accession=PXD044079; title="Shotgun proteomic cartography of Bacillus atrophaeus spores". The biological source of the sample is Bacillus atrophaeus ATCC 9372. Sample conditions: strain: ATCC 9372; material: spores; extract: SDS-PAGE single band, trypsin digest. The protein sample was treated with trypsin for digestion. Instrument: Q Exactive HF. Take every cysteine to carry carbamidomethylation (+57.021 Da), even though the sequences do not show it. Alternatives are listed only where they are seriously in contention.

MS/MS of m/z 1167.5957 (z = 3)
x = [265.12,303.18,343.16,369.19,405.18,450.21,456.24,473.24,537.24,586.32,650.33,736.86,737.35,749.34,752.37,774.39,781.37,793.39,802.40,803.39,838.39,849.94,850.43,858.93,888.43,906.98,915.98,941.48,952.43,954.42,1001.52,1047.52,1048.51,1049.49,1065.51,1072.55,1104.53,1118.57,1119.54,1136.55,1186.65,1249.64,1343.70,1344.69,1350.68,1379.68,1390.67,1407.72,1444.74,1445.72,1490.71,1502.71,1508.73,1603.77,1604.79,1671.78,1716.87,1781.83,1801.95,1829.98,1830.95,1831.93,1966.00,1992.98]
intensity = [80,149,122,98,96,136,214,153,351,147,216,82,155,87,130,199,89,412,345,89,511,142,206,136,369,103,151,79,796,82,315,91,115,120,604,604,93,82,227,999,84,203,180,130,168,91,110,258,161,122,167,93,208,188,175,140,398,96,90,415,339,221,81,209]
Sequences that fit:
* LINDLENYELRETILYTGTIALNGMLSM[+15.9949]GAR | very high
Modified residues: oxidation on M28 | Molecular formula: C152H250N40O50S2 | Calculated monoisotopic mass: 3499.7691 Da | Intensity explained: 68% | Backbone bonds with an ion: 17 of 30 | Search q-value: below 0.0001 | Species: Bacillus atrophaeus | Measured neutral mass: 3499.765 Da
Fragment assignments: 303.18 -> y3, 450.21 -> y4, 537.24 -> y5, 650.33 -> y6, 781.37 -> y7, 838.39 -> y8, 952.43 -> y9, 1065.51 -> y10, 1136.55 -> y11, 1249.64 -> y12, 1350.68 -> y13, 1407.72 -> y14, 1508.73 -> y15, 456.24 -> b4, 802.40 -> b13^2+, 1716.87 -> b14, 858.93 -> b14^2+, 1829.98 -> b15, 473.24 -> y5-CH4SO, 774.39 -> y8-CH4SO, 1001.52 -> y10-CH4SO, 1047.52 -> y10-H2O, 1072.55 -> y11-CH4SO, 1119.54 -> y11-NH3, 1343.70 -> y14-CH4SO, 1390.67 -> y14-NH3, 793.39 -> b13-H2O^2+, 849.94 -> b14-H2O^2+, 850.43 -> b14-NH3^2+, 906.98 -> b15-NH3^2+, 265.12 -> int. YT, 343.16 -> int. IND, 405.18 -> int. LSM[+15.9949]G